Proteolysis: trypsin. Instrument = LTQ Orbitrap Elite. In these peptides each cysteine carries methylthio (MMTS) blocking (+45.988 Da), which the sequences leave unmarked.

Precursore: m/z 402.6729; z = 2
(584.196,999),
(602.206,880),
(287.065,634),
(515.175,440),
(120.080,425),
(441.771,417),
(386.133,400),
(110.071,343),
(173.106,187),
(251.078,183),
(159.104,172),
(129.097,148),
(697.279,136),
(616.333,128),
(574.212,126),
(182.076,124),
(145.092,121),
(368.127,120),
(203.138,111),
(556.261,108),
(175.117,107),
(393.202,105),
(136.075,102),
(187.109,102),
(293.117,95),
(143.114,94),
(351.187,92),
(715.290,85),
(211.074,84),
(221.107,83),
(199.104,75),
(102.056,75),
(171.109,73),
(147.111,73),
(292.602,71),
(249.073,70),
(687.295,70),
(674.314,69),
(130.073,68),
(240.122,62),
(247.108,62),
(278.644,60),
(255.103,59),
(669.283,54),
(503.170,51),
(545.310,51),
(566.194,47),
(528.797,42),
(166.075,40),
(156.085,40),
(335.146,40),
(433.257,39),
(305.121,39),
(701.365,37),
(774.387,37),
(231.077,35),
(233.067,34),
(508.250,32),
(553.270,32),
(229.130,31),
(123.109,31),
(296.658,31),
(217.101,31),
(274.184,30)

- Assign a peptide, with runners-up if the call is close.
  HCVESLA
Match confidence: 95%

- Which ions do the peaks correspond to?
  [(102.056, "imm E"), (110.071, "imm H"), (203.138, "y2"), (249.073, "internal CV"), (287.065, "b2"), (292.602, "b5-H2O++"), (368.127, "b3-H2O"), (386.133, "b3"), (515.175, "b4"), (574.212, "a5"), (584.196, "b5-H2O"), (602.206, "b5"), (687.295, "a6"), (697.279, "b6-H2O"), (715.290, "b6")]

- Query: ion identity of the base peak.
  The identity of the m/z 584.196 peak is b5-H2O: the first 5 residues (HCVES), charge 1+ after loss of water.

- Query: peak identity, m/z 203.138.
  The ion at m/z 203.138 is y2, corresponding to the last 2 residues (LA), charge 1+.